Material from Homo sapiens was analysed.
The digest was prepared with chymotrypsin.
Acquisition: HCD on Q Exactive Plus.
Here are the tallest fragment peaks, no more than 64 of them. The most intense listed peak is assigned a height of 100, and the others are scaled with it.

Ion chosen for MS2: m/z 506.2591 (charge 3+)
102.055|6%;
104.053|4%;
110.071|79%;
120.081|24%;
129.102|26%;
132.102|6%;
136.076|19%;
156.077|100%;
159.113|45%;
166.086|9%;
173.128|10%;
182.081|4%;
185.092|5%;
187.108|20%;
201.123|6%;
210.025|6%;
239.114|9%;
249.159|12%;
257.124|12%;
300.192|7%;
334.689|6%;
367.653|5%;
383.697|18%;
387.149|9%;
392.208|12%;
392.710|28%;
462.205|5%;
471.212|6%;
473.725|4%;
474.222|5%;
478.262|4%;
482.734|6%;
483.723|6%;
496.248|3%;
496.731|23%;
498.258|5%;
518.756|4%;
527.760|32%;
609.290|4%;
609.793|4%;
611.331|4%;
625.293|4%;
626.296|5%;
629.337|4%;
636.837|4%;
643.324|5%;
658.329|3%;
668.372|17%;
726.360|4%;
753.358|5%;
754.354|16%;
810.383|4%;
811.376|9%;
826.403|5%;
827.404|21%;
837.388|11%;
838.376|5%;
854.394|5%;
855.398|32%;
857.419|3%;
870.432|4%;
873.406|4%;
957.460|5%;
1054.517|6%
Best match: SVLYPSSDPKSSHL, 0.99
Modified residues: none; Monoisotopic mass: 1515.7569 Da; Intensity explained: 36%; Bond coverage: 8 of 13; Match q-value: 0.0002; From protein: Synaptopodin (SYNPO, Q8N3V7); Residues: 585-598; Protein's organism: Homo sapiens; Neutral mass: 1515.755 Da
Peaks accounted for: 132.102 -> y1 | 668.372 -> y6 | 334.689 -> y6++ | 392.208 -> y7++ | 870.432 -> y8 | 957.460 -> y9 | 1054.517 -> y10 | 527.760 -> y10++ | 609.290 -> y11++ | 187.108 -> b2 | 300.192 -> b3 | 518.756 -> y10-H2O++ | 159.113 -> a2 | 387.149 -> internal-PSSD | 110.071 -> imm H | 136.076 -> imm Y | 609.793 -> y11++ isotope